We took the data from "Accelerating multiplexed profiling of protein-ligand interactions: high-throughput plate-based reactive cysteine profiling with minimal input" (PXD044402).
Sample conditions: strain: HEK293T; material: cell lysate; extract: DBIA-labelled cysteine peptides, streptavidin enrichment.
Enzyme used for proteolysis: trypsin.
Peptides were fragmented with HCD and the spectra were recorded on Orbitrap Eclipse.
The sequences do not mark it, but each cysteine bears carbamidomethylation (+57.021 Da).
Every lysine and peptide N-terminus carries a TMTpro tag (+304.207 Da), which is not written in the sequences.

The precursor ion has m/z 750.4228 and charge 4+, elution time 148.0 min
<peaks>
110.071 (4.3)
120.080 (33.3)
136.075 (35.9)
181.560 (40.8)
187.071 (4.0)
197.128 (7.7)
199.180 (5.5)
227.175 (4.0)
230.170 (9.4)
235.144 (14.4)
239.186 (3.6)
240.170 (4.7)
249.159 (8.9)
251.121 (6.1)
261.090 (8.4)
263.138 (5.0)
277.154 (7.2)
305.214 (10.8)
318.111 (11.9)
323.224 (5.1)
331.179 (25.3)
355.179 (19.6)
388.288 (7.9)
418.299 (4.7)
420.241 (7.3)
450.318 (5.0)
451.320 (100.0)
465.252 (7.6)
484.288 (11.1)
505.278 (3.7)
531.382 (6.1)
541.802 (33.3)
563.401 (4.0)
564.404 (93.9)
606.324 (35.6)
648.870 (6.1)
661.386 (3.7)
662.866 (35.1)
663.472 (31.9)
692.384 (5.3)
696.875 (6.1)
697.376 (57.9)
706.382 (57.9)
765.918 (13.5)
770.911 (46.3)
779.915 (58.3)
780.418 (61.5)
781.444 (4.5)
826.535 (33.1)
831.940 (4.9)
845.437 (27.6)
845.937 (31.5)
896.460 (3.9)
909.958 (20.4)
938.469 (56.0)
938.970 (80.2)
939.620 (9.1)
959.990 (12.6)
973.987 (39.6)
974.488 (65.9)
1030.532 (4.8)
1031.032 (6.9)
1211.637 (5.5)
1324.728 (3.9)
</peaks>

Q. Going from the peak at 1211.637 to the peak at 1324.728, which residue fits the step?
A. The spacing of 113.091 matches leucine or isoleucine (L/I), whose residue mass is 113.084.

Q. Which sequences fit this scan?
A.
#1 DKDDELSFMEGAIIYVIK | high

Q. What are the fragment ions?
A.
451.320	y(1)
564.404	y(2)
663.472	y(3)
826.535	y(4)
939.620	y(5)
420.241	b(1)
484.288	b(3)++
541.802	b(4)++
1211.637	b(5)
606.324	b(5)++
1324.728	b(6)
662.866	b(6)++
706.382	b(7)++
779.915	b(8)++
845.437	b(9)++
909.958	b(10)++
938.469	b(11)++
973.987	b(12)++
1030.532	b(13)++
697.376	b(7)-H2O++
770.911	b(8)-H2O++
187.071	int. EG
199.180	int. II-CO
227.175	int. II
235.144	int. YV-CO
249.159	int. IY-CO
261.090	int. ME
263.138	int. YV
277.154	int. IY
318.111	int. MEG
120.080	imm. F
136.075	imm. Y
305.214	tag ion
780.418	b(8)++ iso1
845.937	b(9)++ iso1
938.970	b(11)++ iso1
974.488	b(12)++ iso1
1031.032	b(13)++ iso1

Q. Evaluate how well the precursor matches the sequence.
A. Calc. m/z 750.4211, error +2.2 ppm.

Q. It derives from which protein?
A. Abl interactor 1 (ABI1, Q8IZP0), residues 460 to 477.